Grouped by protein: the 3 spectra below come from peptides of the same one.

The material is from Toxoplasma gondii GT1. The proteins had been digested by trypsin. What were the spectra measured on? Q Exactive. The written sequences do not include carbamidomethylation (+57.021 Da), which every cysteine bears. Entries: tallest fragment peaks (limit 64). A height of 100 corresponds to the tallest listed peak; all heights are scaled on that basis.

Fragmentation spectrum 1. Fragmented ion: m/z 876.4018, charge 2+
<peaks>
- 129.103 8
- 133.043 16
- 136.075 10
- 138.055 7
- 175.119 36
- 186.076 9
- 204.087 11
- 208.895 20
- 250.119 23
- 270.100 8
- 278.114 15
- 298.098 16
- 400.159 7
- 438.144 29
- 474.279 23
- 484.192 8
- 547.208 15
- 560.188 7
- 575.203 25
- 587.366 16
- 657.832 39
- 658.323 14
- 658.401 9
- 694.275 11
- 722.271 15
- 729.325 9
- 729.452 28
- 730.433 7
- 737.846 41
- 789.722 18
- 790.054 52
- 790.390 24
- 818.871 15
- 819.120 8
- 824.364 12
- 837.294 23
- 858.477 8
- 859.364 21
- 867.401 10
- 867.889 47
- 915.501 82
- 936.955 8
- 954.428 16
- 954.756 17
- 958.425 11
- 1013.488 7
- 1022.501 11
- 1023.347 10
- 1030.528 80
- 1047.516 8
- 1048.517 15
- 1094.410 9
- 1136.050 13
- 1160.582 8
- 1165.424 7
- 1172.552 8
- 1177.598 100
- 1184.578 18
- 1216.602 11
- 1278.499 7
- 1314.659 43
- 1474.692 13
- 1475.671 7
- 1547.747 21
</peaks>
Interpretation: NYCHFDGEAALGNKR
How sure: 99%
Peak identities: 175.119 [y1 +R]; 474.279 [y4 +GNK]; 587.366 [y5 +L]; 658.401 [y6 +A]; 858.477 [y8 +EA]; 915.501 [y9 +G]; 1030.528 [y10 +D]; 1177.598 [y11 +F]; 1314.659 [y12 +H]; 657.832 [y12++]; 1474.692 [y13 +C]; 737.846 [y13++]; 278.114 [b2 +NY]; 438.144 [b3 +C]; 575.203 [b4 +H]; 722.271 [b5 +F]; 837.294 [b6 +D]; 1094.410 [b9 +GEA]; 1160.582 [y11-NH3]; 250.119 [a2]; 547.208 [a4]; 694.275 [a5]; 867.401 [precursor-H2O++]; 867.889 [precursor-NH3++]; 270.100 [int CH-CO]; 298.098 [int CH]; 400.159 [int HFD]; 133.043 [imm(C(cam))]; 136.075 [imm(Y)]

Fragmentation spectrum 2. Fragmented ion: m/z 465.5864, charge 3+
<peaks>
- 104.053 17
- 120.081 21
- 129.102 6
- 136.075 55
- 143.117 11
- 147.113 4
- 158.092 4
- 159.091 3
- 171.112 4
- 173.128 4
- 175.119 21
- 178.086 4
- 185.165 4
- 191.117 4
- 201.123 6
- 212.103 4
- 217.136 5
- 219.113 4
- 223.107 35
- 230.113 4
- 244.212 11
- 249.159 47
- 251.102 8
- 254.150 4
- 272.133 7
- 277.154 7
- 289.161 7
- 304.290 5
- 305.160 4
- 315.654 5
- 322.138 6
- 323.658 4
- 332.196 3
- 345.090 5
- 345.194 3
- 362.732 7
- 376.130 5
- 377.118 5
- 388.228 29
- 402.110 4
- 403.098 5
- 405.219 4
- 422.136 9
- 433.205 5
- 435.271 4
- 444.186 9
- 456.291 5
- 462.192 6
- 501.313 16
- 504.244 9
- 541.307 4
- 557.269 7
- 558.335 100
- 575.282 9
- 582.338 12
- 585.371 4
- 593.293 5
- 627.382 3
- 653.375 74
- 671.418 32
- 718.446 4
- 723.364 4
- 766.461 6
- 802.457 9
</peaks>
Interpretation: SYAASLMIGLVNR
How sure: 99%
Peak identities: 175.119 [y1 +R]; 289.161 [y2 +N]; 388.228 [y3 +V]; 501.313 [y4 +L]; 558.335 [y5 +G]; 671.418 [y6 +I]; 802.457 [y7 +M]; 251.102 [b2 +SY]; 322.138 [b3 +A]; 593.293 [b6 +ASL]; 158.092 [y1-NH3]; 272.133 [y2-NH3]; 541.307 [y5-NH3]; 462.192 [b5-H2O]; 575.282 [b6-H2O]; 223.107 [a2]; 143.117 [int IG-CO]; 171.112 [int IG]; 173.128 [int SL-CO]; 201.123 [int SL]; 212.103 [int AAS-H2O]; 230.113 [int AAS]; 104.053 [imm(M)]; 136.075 [imm(Y)]

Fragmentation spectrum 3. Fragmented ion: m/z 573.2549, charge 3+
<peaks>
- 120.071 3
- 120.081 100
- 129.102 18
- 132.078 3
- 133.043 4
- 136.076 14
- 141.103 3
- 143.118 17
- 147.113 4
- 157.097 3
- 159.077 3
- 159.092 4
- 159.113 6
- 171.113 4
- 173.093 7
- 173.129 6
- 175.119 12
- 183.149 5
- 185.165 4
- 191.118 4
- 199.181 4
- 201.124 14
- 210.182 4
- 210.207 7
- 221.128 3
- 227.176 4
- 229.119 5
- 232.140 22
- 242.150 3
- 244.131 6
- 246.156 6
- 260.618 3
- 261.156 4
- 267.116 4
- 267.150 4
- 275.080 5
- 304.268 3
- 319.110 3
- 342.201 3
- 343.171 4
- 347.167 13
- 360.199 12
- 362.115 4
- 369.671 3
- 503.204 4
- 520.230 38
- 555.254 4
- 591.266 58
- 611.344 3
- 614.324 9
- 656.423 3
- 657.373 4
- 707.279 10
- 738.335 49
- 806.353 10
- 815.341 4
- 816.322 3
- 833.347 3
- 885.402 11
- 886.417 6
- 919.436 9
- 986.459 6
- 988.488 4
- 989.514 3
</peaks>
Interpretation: GLNCSAETFFACQGR
How sure: 99%
Peak identities: 175.119 [y1 +R]; 232.140 [y2 +G]; 360.199 [y3 +Q]; 520.230 [y4 +C]; 260.618 [y4++]; 591.266 [y5 +A]; 738.335 [y6 +F]; 369.671 [y6++]; 885.402 [y7 +F]; 986.459 [y8 +T]; 171.113 [b2 +GL]; 833.347 [b8]; 343.171 [y3-NH3]; 503.204 [y4-NH3]; 815.341 [b8-H2O]; 816.322 [b8-NH3]; 143.118 [a2]; 159.077 [int SA]; 275.080 [int NC]; 319.110 [int CSA]; 362.115 [int NCS]; 120.081 [imm(F)]; 133.043 [imm(C(cam))]

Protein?
Phosphorylase family protein (TGGT1_310640, A0A125YRW3).

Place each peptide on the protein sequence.
NYCHFDGEAALGNKR (134-148), GLNCSAETFFACQGR (187-201), SYAASLMIGLVNR (249-261).

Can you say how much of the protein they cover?
Residue count: 43 covered of 303 total (14%).